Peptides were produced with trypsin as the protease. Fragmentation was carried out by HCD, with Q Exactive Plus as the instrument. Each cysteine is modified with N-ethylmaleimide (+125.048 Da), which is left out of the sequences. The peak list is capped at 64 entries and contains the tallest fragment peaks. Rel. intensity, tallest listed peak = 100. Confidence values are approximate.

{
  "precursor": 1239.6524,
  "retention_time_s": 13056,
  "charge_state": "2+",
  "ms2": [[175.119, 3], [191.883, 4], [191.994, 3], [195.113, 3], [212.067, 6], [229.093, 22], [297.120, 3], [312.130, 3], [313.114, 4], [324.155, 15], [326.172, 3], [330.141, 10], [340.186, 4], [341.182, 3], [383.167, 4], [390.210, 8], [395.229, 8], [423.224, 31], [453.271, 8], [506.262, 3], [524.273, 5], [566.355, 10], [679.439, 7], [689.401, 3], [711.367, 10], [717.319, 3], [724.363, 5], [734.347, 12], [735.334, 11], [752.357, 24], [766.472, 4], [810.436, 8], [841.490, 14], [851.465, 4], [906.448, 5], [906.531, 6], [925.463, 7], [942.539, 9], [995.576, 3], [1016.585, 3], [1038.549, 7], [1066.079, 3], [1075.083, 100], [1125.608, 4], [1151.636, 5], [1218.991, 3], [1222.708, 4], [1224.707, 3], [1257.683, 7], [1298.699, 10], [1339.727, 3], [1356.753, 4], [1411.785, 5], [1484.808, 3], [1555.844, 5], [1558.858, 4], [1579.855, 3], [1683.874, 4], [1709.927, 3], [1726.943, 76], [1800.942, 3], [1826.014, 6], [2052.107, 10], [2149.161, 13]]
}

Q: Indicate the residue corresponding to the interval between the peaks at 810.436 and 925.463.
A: They sit 115.027 apart, and that matches aspartate (D) (residue mass 115.027).

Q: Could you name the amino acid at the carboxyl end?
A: Lysine, symbol K.

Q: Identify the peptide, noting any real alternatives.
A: NNTPPEVPAFIFIIDVSYNTVK
How sure: 99%

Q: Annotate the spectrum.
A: 195.113 = int PP, 212.067 = b2-NH3+, 229.093 = b2+, 312.130 = b3-H2O+, 313.114 = b3-NH3+, 324.155 = int PPE, 326.172 = int PEV, 330.141 = b3+, 423.224 = int PPEV, 689.401 = int PAFIFI, 711.367 = y6+, 724.363 = a7+, 734.347 = b7-H2O+, 735.334 = b7-NH3+, 752.357 = b7+, 810.436 = y7+, 925.463 = y8+, 1038.549 = y9+, 1066.079 = y19-H2O++, 1075.083 = y19++, 1125.608 = y20++, 1151.636 = y10+, 1298.699 = y11+, 1411.785 = y12+, 1558.858 = y13+, 1709.927 = y15-NH3+, 1726.943 = y15+, 1826.014 = y16+, 2052.107 = y18+, 2149.161 = y19+

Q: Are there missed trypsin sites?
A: None were missed.

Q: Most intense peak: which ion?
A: The ion y19++ accounts for m/z 1075.083: the last 19 residues (PPEVPAFIFIIDVSYNTVK), charge 2+.